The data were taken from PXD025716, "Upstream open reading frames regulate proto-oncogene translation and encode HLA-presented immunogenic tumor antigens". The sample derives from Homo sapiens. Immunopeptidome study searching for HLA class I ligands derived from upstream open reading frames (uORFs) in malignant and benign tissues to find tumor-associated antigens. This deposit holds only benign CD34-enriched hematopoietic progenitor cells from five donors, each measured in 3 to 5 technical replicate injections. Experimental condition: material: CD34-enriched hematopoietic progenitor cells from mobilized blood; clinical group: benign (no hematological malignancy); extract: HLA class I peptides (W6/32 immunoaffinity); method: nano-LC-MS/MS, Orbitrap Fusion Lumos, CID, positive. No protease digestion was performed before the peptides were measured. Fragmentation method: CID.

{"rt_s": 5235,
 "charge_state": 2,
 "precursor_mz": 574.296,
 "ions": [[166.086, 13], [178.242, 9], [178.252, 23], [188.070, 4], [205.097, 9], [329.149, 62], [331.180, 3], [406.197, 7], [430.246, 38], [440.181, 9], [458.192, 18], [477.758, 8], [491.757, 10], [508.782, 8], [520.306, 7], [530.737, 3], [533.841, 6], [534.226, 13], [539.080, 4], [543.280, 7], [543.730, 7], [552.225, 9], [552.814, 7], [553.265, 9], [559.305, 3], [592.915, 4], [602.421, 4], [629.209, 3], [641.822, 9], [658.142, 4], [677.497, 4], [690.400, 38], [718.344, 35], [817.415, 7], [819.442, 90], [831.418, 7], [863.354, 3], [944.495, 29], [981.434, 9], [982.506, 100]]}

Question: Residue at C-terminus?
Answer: Phenylalanine, F.

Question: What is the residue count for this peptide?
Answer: Length: 9 residues.

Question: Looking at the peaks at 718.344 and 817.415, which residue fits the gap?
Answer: For a gap of 99.071, the match is valine (V), with residue mass 99.068.

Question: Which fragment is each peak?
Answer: 166.09: y1 +F, 329.15: y2 +Y, 458.19: y3 +E, 718.34: y5 +FL, 817.42: y6 +V, 331.18: b3 +KAM, 430.25: b4 +V, 690.40: b6 +FL, 819.44: b7 +E, 982.51: b8 +Y, 491.76: b8^2, 440.18: y3-H2O, 553.27: y4-H2O, 559.31: b5-H2O, 406.20: internal-LEY

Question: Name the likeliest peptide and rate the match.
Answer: KAMVFLEYF, near certain

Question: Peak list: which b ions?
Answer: b3, b4, b6, b7 and b8.

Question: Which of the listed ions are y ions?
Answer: y1, y2, y3, y5 and y6.

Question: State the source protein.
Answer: Fatty acyl-CoA reductase 1 (FAR1, Q8WVX9), residues 386 to 394.

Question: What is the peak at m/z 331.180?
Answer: m/z: 331.180 | Ion: b3 | Description: the first 3 residues (KAM), charge 1+